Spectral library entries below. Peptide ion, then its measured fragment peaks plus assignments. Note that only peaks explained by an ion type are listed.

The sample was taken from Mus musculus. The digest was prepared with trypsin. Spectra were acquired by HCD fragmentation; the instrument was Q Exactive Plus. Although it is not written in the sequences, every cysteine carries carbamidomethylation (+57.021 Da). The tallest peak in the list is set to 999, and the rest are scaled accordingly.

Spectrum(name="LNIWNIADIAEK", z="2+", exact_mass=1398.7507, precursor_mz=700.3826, peakList=[(102.06, 43, "imm(E)"), (129.10, 133, "y1-18"), (130.09, 61, "y1-17"), (147.11, 119, "y1"), (159.09, 148, "imm(W)"), (185.13, 44, "internal IA"), (200.14, 202, "a2"), (211.11, 134, "b2-17"), (228.13, 999, "b2"), (258.14, 54, "y2-18"), (276.16, 62, "y2"), (301.13, 76, "internal WN"), (341.22, 122, "b3"), (347.19, 146, "y3"), (460.28, 148, "y4"), (499.30, 35, "a4"), (527.30, 69, "b4"), (575.31, 93, "y5"), (624.31, 45, "b5-17"), (641.34, 36, "b5"), (646.34, 306, "y6"), (691.87, 31, "p-17^2"), (759.42, 142, "y7"), (856.44, 43, "y8-17"), (873.47, 324, "y8"), (1059.55, 382, "y9"), (1172.63, 89, "y10")])
ID confidence: 99%

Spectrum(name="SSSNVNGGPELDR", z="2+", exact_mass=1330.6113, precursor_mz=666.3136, peakList=[(102.06, 41, "imm(E)"), (147.08, 106, "a2"), (157.06, 62, "b2-18"), (175.07, 157, "b2"), (175.12, 259, "y1"), (184.07, 32, "internal SN-18"), (186.12, 72, "internal NV-28"), (202.08, 194, "internal SN"), (214.12, 43, "internal NV"), (229.12, 30, "internal LD"), (244.09, 110, "b3-18"), (290.14, 81, "y2"), (301.15, 60, "internal SNV"), (358.14, 120, "b4-18"), (359.12, 54, "b4-17"), (376.15, 112, "b4"), (403.23, 99, "y3"), (447.22, 67, "a5"), (457.21, 31, "b5-18"), (458.19, 54, "b5-17"), (475.21, 150, "b5"), (572.23, 30, "b6-17"), (629.33, 187, "y5"), (686.35, 168, "y6"), (743.37, 481, "y7"), (839.40, 33, "y8-18"), (840.38, 181, "y8-17"), (857.41, 999, "y8"), (939.45, 37, "y9-17"), (956.48, 212, "y9"), (1070.52, 63, "y10"), (1157.55, 42, "y11")])
ID confidence: 99%

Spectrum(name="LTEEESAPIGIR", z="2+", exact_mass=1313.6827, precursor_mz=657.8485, peakList=[(102.06, 240, "imm(E)"), (158.09, 54, "y1-17"), (175.12, 377, "y1"), (187.14, 405, "a2"), (197.13, 436, "b2-18"), (203.10, 142, "internal TE-28"), (213.09, 117, "internal TE-18"), (215.14, 324, "b2"), (231.10, 264, "internal TE"), (241.08, 233, "internal EE-18"), (259.09, 213, "internal EE"), (288.20, 67, "y2"), (326.17, 191, "b3-18"), (342.13, 67, "internal TEE-18"), (345.22, 174, "y3"), (360.14, 118, "internal TEE"), (370.12, 88, "internal EEE-18"), (388.13, 76, "internal EEE"), (455.22, 55, "b4-18"), (458.31, 51, "y4"), (489.18, 50, "internal TEEE"), (538.34, 67, "y5-17"), (555.36, 999, "y5"), (626.40, 334, "y6"), (713.43, 941, "y7"), (824.46, 80, "y8-18"), (842.47, 745, "y8"), (953.50, 104, "y9-18"), (971.51, 620, "y9"), (1082.54, 112, "y10-18"), (1100.55, 562, "y10"), (1201.60, 126, "y11")])
ID confidence: 99%